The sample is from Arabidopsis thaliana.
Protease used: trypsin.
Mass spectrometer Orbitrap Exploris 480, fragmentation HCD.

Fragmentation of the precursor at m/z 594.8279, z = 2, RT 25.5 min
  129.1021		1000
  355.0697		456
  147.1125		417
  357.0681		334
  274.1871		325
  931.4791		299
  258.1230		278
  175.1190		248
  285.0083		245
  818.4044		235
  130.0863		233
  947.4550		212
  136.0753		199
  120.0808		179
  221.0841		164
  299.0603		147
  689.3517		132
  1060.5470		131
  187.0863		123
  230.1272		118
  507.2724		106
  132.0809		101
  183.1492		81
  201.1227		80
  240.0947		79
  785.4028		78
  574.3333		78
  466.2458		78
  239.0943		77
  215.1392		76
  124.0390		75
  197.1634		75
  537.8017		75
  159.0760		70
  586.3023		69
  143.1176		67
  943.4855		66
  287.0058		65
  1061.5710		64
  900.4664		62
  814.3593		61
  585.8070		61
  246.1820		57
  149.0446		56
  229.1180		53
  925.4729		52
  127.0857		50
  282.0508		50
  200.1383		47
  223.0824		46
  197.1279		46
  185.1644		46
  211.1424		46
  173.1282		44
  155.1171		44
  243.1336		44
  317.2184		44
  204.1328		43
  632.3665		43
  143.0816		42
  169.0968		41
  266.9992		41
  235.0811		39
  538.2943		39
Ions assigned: 129.1021 is y1-H2O; 130.0863 is y1-NH3; 147.1125 is y1; 246.1820 is y2; 317.2184 is y3; 586.3023 is precursor-NH3++; 632.3665 is y6; 785.4028 is b7; 925.4729 is b9-H2O; 943.4855 is b9; 947.4550 is y9; 1060.5470 is y10
Leading candidate: KLAEDIDSAVK
ID confidence: confident
Modifications: none; Elemental formula: C51H89N13O19; Calculated monoisotopic mass: 1187.6398 Da; Error: +1.2 ppm; Backbone bonds with an ion: 7 of 10; Residues the ladder does not order: A3-D5, I6-D7